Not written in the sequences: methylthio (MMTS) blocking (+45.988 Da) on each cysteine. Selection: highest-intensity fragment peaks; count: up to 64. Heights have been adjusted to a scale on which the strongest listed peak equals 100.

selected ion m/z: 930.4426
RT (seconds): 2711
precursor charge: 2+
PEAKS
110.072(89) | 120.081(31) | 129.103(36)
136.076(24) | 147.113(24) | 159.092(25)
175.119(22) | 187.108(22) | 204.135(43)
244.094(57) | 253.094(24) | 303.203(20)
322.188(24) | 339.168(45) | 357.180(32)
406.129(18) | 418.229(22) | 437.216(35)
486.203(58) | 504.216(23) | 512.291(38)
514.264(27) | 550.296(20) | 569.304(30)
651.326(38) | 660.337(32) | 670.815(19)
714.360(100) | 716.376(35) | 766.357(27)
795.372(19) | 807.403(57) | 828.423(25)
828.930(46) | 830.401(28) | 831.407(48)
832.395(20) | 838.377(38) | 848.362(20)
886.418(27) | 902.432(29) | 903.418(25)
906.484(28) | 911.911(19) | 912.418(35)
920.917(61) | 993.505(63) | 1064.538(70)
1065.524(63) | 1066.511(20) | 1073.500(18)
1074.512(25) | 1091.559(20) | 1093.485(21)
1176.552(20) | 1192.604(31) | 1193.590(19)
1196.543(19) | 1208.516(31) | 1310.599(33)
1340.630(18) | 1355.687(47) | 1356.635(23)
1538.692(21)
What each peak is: y1 +K at 147.113, y5 at 512.291, y6 +G at 569.304, y7 +F at 716.376, y8 +D at 831.407, y9 +A at 902.432, y11 +MY at 1196.543, y12 +N at 1310.599, y14 +DL at 1538.692, y15^2 +H at 838.377, b3 +LAH at 322.188, b4 +D at 437.216, b5 +L at 550.296, b7 +NM at 795.372, y1-H2O at 129.103, immonium H at 110.072, immonium F at 120.081, immonium Y at 136.076
Peptide: LAHDLNMYADFGPGPNK, 0.99
Calculated monoisotopic mass: 1858.8672 Da | Share of listed intensity explained: 28% | Species: Saccharomyces cerevisiae
Further peaks fit a co-eluting peptide: ENLM[Oxidation]YQASVFNQDVGK (2+, m/z 929.94): y2 at 204.135, b2 at 244.094, y3 at 303.203, b3 at 357.180, y4 at 418.229, b4 at 504.216, y7 at 807.403, y9 at 993.505, y10 at 1064.538, y11 at 1192.604

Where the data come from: Species: Saccharomyces cerevisiae. Recorded for this sample: material: mitochondria; method: Orbitrap Exploris 480, DDA positive mode. Digest: trypsin.